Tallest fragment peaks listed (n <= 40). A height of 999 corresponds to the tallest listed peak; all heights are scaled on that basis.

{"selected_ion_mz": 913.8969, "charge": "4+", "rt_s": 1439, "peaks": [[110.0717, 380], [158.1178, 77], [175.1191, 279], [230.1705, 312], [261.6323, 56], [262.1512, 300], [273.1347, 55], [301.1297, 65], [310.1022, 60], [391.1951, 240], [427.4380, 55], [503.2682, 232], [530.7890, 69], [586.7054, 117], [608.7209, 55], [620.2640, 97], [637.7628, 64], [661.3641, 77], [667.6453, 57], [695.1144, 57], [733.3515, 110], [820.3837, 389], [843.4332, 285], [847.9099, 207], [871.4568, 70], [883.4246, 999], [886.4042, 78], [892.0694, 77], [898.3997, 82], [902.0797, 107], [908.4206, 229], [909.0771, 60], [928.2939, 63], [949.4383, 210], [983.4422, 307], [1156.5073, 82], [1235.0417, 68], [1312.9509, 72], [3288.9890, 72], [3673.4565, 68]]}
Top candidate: [+229.1629]-GTDTESSGEEK[+229.1629]DSDSM[+15.9949]EDTGHYSINDESR
Probability correct: 90%
Modifications: a TMT 6/10/11-plex tag on the N-terminus, a TMT 6/10/11-plex tag on K11 and oxidation on M16
Elemental formula: C139[13C]8H228N38[15N]2O66S
Matched intensity: 47%
Bond coverage: 9 of 28
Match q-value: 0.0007
Organism: Mus musculus
Observed mass: 3651.558 Da
Stretches of unproven order: G1-D3, T4-E5, S7-D12, S13-H21, Y22-I24, N25-D26
Explained peaks: [(110.0717, "H immonium"), (175.1191, "y1"), (230.1705, "tag ion"), (262.1512, "y2"), (273.1347, "internal HY-CO"), (301.1297, "internal HY"), (391.1951, "y3"), (503.2682, "b3"), (620.2640, "y5"), (733.3515, "b5"), (820.3837, "b6"), (847.9099, "b12 2+"), (983.4422, "y8")]

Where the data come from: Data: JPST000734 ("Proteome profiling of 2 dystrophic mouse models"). Organism(s): Mus musculus. Sample conditions: strain: C57BL/6 background; material: tibialis anterior muscle; health: mixed: healthy and Duchenne muscular dystrophy models; time: 80 weeks of age; multiplexed genotypes: wild type, mdx, mdx52 (3 mice each); fraction: IEF fraction 07. The proteins had been digested by trypsin. Instrument: Q Exactive; fragmentation: HCD.